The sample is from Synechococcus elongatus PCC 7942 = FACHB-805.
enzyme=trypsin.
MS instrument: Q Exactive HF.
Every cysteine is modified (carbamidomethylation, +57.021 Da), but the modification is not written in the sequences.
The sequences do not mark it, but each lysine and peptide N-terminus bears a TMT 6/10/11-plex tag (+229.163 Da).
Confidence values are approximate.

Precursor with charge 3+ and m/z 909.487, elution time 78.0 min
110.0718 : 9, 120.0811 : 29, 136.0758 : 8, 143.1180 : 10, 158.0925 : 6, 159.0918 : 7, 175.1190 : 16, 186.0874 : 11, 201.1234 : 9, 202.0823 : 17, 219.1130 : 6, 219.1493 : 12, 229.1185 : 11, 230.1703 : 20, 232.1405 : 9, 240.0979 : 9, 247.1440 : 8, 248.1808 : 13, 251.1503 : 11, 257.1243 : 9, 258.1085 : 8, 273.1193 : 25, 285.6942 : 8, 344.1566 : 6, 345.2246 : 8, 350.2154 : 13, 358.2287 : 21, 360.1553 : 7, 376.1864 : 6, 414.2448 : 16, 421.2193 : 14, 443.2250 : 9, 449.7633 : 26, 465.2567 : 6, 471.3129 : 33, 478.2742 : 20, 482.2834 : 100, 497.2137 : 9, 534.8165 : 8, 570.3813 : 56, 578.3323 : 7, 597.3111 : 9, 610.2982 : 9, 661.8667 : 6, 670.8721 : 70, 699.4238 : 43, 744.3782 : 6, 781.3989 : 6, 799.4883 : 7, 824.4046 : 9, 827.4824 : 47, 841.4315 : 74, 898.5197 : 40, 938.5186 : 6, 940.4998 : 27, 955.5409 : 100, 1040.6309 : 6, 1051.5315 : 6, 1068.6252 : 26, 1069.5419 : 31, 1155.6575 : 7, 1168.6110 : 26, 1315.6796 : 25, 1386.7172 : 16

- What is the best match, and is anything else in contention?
  QLVEQAGISNAAFVEVPFDHLGR 99%

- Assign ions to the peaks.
  175.12 → y1
232.14 → y2
345.22 → y3
482.28 → y4
597.31 → y5
744.38 → y6
841.43 → y7
421.22 → y7(2+)
940.50 → y8
1069.54 → y9
1168.61 → y10
1315.68 → y11
1386.72 → y12
358.23 → b1
471.31 → b2
570.38 → b3
699.42 → b4
827.48 → b5
898.52 → b6
955.54 → b7
1068.63 → b8
1155.66 → b9
158.09 → y1-NH3
465.26 → y4-NH3
824.40 → y7-NH3
1051.53 → y9-H2O
938.52 → b7-NH3
799.49 → a5
1040.63 → a8
186.09 → internal NA
201.12 → internal IS
202.08 → internal SN
219.11 → internal AF
219.15 → internal FV-CO
229.12 → internal VE
240.10 → internal EQ-H2O
247.14 → internal FV
251.15 → internal HL
257.12 → internal QAG
258.11 → internal EQ
273.12 → internal SNA
344.16 → internal SNAA
360.16 → internal PFD
376.19 → internal FVE
497.21 → internal PFDH
610.30 → internal PFDHL
110.07 → immonium H
120.08 → immonium F
230.17 → tag ion

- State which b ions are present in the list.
  b1, b2, b3, b4, b5, b6, b7, b8 and b9.

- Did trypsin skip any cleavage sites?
  It has none.

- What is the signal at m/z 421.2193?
  m/z 421.2193: y7(2+), the last 7 residues (PFDHLGR), charge 2+.